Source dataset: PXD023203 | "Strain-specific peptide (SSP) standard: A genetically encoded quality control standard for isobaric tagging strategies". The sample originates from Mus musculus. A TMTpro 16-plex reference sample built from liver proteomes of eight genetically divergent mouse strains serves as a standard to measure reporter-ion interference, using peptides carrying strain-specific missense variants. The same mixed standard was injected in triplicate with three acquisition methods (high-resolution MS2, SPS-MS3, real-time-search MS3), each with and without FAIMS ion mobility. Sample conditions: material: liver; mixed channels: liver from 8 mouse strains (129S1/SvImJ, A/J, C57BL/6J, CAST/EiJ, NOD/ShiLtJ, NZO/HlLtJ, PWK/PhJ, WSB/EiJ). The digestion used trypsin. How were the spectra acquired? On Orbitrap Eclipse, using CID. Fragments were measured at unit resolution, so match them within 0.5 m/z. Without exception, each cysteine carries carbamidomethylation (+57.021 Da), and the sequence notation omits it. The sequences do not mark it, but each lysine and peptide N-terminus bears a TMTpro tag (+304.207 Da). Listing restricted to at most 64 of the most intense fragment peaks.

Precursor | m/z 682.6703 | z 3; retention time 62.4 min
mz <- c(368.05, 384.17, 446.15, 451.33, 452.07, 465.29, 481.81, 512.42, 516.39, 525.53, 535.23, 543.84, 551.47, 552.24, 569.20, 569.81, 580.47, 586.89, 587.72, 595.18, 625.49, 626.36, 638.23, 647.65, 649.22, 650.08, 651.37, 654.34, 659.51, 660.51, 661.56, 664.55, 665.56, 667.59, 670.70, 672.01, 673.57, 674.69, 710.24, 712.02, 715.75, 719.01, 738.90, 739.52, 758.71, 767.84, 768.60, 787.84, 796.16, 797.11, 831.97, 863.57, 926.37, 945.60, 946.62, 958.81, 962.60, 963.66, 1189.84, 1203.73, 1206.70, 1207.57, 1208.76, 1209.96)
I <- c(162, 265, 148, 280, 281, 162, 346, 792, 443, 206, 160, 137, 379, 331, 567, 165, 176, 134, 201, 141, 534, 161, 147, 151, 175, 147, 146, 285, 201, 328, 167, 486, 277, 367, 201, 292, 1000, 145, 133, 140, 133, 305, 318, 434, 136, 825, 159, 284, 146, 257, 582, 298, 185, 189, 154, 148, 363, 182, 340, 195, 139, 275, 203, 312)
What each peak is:
384.17 → y3
512.42 → y5
569.20 → y6
926.37 → y9
863.57 → b6
962.60 → b7
625.49 → b10²⁺
739.52 → b12²⁺
767.84 → b13²⁺
831.97 → b15²⁺
963.66 → b7 M+1
Top candidate: AATGEEVSAEDLGGADLH
Match probability: 90%
Could also be: none close
PTMs: only the fixed ones | Theoretical neutral mass: 2044.9874 Da | Protein's organism: Mus musculus